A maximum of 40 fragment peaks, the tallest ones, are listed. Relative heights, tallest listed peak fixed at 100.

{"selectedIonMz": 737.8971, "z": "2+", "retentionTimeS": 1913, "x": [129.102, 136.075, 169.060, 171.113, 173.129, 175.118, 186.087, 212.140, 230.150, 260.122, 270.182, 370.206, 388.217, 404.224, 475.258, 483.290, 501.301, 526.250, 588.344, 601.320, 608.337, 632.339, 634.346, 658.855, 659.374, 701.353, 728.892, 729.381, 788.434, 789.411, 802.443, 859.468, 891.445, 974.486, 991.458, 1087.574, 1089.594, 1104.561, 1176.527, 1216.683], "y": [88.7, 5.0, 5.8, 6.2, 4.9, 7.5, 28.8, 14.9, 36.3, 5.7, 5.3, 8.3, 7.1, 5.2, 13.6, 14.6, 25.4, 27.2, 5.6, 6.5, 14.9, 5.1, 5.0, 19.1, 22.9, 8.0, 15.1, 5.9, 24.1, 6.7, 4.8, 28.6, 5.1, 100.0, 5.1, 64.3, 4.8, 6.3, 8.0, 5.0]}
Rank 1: SATKIDAEALAAASR - 99%
Chemical formula: C61H107N19O23
Theoretical neutral mass: 1473.7787 Da
Precursor mass error: +0.6 ppm
Bonds covered: 11 of 14
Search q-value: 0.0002
From protein: D-3-phosphoglycerate dehydrogenase (serA, Q0RDI9)
Residues: 49-63
Ion assignments: 175.118 [y1]; 212.140 [int(TK-H2O)]; 230.150 [int(TK)]; 260.122 [b3]; 370.206 [b4-H2O]; 388.217 [b4]; 404.224 [y4]; 475.258 [y5]; 483.290 [b5-H2O]; 501.301 [b5]; 588.344 [y6]; 608.337 [y12 2+]; 658.855 [y13 2+]; 659.374 [y7]; 728.892 [parent-H2O 2+]; 729.381 [parent-NH3 2+]; 788.434 [y8]; 859.468 [y9]; 974.486 [y10]; 1087.574 [y11]

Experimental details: The sample comes from Frankia alni. Conditions of this sample: strain: ACN14a. Enzymatic digestion was performed using trypsin. Instrument of acquisition: Q Exactive HF.